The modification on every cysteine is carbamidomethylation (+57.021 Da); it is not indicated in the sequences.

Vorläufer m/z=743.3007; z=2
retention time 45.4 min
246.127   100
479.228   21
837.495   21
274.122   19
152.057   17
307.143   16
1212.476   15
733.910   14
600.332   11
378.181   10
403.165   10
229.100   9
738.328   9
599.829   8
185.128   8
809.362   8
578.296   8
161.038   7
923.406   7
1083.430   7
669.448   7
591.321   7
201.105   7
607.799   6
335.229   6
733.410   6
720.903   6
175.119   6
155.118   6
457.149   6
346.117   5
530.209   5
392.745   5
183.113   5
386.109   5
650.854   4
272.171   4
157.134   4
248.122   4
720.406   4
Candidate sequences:
1. CIECNACVTACK, 0.99
Theoretical neutral mass: 1484.5880 Da; Explained intensity: 55%; Bond coverage: 9 of 11; Organism: Ruegeria pomeroyi; Precursor neutral mass: 1484.587 Da; Stretches of unproven order: C1-I2, C11-K12
Explained peaks: y2 = 307.143, y3 = 378.181, y4 = 479.228, y5 = 578.296, y6 = 738.328, y7 = 809.362, y8 = 923.406, y9 = 1083.430, y10 = 1212.476, b2 = 274.122, b3 = 403.165, a2 = 246.127, int. CNA = 346.117

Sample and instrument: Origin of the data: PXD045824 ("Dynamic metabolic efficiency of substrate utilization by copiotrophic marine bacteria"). Species in the dataset: Alteromonas macleodii and Ruegeria pomeroyi DSS-3. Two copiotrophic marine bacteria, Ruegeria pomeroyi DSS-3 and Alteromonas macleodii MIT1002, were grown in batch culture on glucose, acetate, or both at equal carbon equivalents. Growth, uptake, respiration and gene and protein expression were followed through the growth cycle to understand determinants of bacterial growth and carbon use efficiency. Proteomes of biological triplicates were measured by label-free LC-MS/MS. Cleaved with trypsin. MS/MS acquired on Orbitrap Fusion.